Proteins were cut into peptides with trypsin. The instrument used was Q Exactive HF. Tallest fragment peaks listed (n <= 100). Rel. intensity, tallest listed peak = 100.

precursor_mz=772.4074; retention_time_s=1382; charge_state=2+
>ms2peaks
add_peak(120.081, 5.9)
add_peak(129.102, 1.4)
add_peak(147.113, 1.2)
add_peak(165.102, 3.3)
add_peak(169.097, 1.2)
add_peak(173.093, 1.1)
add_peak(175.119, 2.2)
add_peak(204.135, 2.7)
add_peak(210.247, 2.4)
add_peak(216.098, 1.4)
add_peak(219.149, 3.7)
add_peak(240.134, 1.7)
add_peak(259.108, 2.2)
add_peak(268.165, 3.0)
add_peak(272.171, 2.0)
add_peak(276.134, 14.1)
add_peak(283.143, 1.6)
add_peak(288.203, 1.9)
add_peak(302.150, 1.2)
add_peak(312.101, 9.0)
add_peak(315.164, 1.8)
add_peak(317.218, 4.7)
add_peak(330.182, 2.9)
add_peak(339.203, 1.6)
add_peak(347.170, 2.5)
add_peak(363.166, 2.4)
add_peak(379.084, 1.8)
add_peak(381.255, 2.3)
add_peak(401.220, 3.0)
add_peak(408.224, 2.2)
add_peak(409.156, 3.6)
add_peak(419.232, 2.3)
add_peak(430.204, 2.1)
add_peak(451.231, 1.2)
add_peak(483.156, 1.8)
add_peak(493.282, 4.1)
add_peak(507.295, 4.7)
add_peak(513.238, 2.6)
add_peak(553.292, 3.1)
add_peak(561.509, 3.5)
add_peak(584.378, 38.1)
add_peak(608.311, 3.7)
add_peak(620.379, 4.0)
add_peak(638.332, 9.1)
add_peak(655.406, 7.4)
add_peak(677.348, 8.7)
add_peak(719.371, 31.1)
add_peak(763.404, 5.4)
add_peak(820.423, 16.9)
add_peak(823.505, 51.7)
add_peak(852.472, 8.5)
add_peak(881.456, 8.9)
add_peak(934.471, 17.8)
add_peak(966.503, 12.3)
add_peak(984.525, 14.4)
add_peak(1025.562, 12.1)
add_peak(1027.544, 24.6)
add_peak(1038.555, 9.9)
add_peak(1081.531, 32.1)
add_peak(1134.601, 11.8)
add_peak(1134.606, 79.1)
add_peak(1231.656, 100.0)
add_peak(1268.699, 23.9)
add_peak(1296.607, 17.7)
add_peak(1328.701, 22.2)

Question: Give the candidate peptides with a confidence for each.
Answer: FQATASDPAAPAVIGK - 99%

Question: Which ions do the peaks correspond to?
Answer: {"823.505": "y_9", "584.378": "y_6", "1268.699": "y_14", "276.134": "b_2", "1025.562": "y_11", "120.081": "imm F", "763.404": "p-18(2+)", "507.295": "internal-PAAPAV", "317.218": "y_3", "268.165": "internal-PAV", "204.135": "y_2", "347.170": "b_3", "259.108": "b_2-17", "408.224": "internal-PAAPA", "430.204": "b_4-18", "240.134": "internal-PAA", "339.203": "internal-APAV", "129.102": "y_1-18", "147.113": "y_1"}

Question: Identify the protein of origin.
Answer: Chlorophyll a-b binding protein, chloroplastic (CHLRE_10g454734v5, A0A2K3DBG0), residues 272 to 287.

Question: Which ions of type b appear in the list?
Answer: b2 and b3.

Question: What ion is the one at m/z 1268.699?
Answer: The identity of the m/z 1268.699 peak is y_14: the last 14 residues (ATASDPAAPAVIGK), charge 1+.